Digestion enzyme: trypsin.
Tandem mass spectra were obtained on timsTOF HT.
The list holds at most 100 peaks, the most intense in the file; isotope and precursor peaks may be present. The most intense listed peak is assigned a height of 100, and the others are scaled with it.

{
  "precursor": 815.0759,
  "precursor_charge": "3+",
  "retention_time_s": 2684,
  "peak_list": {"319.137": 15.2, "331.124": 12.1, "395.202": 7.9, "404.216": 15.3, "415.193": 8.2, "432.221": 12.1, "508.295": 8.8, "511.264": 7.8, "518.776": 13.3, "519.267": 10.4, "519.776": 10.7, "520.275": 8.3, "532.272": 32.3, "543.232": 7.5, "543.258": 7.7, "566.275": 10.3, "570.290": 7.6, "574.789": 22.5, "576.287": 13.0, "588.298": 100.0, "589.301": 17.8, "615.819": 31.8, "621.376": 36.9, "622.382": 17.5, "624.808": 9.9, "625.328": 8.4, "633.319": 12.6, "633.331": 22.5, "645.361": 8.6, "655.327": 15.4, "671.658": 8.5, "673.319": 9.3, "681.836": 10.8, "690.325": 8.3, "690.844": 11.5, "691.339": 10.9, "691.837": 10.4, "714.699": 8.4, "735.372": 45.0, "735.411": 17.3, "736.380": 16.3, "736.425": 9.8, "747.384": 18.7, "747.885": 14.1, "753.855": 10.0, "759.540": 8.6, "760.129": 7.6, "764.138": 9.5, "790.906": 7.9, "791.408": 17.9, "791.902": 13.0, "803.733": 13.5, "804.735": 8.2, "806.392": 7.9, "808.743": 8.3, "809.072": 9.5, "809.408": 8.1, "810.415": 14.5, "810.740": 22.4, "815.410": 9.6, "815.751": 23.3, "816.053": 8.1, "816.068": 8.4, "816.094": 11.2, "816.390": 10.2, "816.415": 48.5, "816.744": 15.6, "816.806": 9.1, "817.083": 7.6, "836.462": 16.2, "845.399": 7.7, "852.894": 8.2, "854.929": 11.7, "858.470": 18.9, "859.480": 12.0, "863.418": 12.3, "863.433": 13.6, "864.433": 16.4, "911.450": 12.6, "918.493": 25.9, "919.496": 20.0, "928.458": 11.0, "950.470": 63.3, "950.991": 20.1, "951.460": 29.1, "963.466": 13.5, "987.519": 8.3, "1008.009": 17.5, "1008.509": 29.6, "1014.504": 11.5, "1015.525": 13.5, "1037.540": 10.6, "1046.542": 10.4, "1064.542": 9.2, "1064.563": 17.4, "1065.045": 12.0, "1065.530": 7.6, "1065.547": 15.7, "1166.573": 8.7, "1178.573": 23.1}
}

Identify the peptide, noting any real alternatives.
HGTVLINTNSEVDLSQFPENTK [0.99]

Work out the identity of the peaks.
* 331.124 = internal-NSE
* 395.202 = b_4
* 432.221 = y_7++
* 508.295 = b_5
* 519.267 = b_10++
* 532.272 = y_9++
* 570.290 = y_5-H2O
* 574.789 = b_11-H2O++
* 588.298 = y_5
* 589.301 = y_5 iso1
* 621.376 = b_6
* 622.382 = b_6 iso1
* 624.808 = b_12-NH3++
* 633.331 = b_12++
* 681.836 = b_13-H2O++
* 690.844 = b_13++
* 691.339 = b_13++ iso1
* 691.837 = b_13++ iso2
* 735.372 = y_6
* 735.411 = b_7
* 736.380 = y_6 iso1
* 747.384 = b_14++
* 747.885 = b_14++ iso1
* 790.906 = b_15++
* 836.462 = b_8
* 845.399 = y_7-H2O
* 854.929 = b_16++
* 863.433 = y_7
* 928.458 = b_17++
* 950.470 = y_8
* 1037.540 = b_10
* 1065.530 = y_19-H2O++
* 1166.573 = b_11
* 1178.573 = y_10

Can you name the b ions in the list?
b4, b5, b6, b7, b8, b10, b11, b12, b13, b14, b15, b16 and b17.

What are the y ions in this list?
y5, y6, y7, y8, y9 and y10.

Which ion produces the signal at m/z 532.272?
Assignment for m/z 532.272: y_9++, i.e. the last 9 residues (LSQFPENTK), charge 2+.

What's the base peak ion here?
m/z 588.298 is due to y_5, that is, the last 5 residues (PENTK), charge 1+.